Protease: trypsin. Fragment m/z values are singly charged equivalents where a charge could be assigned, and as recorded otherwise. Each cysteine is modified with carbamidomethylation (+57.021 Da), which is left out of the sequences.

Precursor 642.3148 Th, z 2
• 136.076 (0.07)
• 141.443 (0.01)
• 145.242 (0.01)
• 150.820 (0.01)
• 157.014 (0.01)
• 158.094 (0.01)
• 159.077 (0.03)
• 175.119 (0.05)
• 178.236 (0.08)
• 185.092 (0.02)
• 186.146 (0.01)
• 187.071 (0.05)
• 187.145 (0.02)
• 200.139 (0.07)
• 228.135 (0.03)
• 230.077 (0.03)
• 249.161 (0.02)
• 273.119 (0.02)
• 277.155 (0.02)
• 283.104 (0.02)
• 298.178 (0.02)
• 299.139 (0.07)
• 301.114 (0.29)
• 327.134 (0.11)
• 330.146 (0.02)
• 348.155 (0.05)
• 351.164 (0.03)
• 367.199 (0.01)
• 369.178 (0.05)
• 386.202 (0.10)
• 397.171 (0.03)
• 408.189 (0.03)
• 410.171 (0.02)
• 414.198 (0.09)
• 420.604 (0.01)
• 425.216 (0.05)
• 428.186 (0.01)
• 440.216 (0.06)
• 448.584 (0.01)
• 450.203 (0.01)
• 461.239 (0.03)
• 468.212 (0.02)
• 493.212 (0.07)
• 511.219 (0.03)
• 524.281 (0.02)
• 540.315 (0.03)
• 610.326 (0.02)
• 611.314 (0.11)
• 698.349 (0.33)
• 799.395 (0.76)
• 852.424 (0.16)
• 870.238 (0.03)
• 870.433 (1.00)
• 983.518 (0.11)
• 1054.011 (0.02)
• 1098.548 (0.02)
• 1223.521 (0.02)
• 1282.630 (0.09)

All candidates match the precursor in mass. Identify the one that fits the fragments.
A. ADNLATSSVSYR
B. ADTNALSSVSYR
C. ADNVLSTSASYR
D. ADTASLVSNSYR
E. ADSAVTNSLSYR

Answer: A
Tally of matched b and y ions: 11 for A, 6 for B, 5 for C, 3 for D and 3 for E.

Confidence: 99%
Marked peaks: 136.076 imm Y; 158.094 y1-17; 159.077 a2; 175.119 y1; 187.071 b2; 200.139 int. NL-28; 228.135 int. NL; 230.077 int. DN; 273.119 a3; 283.104 b3-18; 301.114 b3; 386.202 a4; 397.171 b4-17; 408.189 y3-17; 414.198 b4; 425.216 y3; 468.212 b5-17; 524.281 y4; 611.314 y5; 698.349 y6; 799.395 y7; 852.424 y8-18; 870.433 y8; 983.518 y9